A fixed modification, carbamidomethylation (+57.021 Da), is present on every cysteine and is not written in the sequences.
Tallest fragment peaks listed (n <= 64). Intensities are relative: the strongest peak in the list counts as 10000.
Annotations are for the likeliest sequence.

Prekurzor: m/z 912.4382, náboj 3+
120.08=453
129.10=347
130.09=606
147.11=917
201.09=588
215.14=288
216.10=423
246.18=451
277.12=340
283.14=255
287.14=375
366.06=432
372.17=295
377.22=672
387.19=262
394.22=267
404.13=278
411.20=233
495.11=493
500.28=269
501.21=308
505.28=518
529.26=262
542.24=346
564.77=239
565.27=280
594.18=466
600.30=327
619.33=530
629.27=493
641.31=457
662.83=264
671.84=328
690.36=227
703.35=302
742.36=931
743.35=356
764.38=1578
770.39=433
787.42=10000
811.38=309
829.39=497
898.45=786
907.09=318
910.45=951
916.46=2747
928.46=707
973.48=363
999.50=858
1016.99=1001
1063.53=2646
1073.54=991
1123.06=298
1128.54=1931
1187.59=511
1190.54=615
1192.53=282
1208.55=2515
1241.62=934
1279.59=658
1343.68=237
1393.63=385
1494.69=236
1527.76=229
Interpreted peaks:
- 787.42: y7+
- 916.46: y8+
- 1063.53: y9+
- 147.11: y1+
- 898.45: y8-H2O+
- 377.22: y3+
- 130.09: y1-NH3+
- 201.09: int AE
- 619.33: y5+
- 505.28: y4+
- 641.31: int PANQMV
- 120.08: Imm-F
- 246.18: y2+
- 770.39: y7-NH3+
- 216.10: int TN
- 287.14: int TNA
- 129.10: y1-H2O+
- 542.24: int PANQM
- 277.12: int FE
- 215.14: int LT
- 394.22: y7++
- 283.14: int PAN
- 411.20: int PANQ
- 690.36: y6+
First choice: [Acetyl]-YHEQLTVAEITNACFEPANQMVK
Confidence: 0.90
Could also be: n/a
Mods: acetylation on the N-terminus
Elemental formula: C119H183N31O39S2
Error: +7.2 ppm
Bond coverage: 9 of 22
Observed mass: 2734.293 Da

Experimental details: The origin of the sample is Homo sapiens. Frag. method: HCD.